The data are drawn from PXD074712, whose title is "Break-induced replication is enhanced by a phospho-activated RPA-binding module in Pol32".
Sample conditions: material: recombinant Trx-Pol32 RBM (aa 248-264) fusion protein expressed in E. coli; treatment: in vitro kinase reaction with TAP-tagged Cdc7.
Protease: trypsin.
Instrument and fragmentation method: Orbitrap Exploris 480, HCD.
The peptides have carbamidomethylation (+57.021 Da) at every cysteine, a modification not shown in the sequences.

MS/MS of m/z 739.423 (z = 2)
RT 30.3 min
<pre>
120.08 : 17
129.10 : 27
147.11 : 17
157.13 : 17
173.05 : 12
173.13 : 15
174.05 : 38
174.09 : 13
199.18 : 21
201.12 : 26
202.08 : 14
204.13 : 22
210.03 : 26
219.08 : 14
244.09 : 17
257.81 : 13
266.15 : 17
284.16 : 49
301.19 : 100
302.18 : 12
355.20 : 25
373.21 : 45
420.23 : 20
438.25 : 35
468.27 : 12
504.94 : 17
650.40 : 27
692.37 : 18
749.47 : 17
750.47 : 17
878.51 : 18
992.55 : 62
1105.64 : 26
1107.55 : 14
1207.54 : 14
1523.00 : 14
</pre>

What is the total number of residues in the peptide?
14 residues long.

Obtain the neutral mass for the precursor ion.
It is 1476.831 Da, since (m/z − 1.00728) × 2 gives that value.

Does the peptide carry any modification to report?
No, nothing to report.

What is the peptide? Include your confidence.
ISTAINEVVLHPGK
Match confidence: 99%

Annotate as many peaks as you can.
y3 301.19
y9 992.55
b3-H2O 284.16
b4 373.21
y4 438.25
y6 650.40
y1-H2O 129.10
b2 201.12
y10 1105.64
b4-H2O 355.20
y2 204.13
y4-H2O 420.23
y8 878.51
y7 749.47
y1 147.11
internal-NE 244.09
a2 173.13

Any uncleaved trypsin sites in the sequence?
None.

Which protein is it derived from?
NAD kinase (nadK, P58057, Escherichia coli), residues 142 to 155.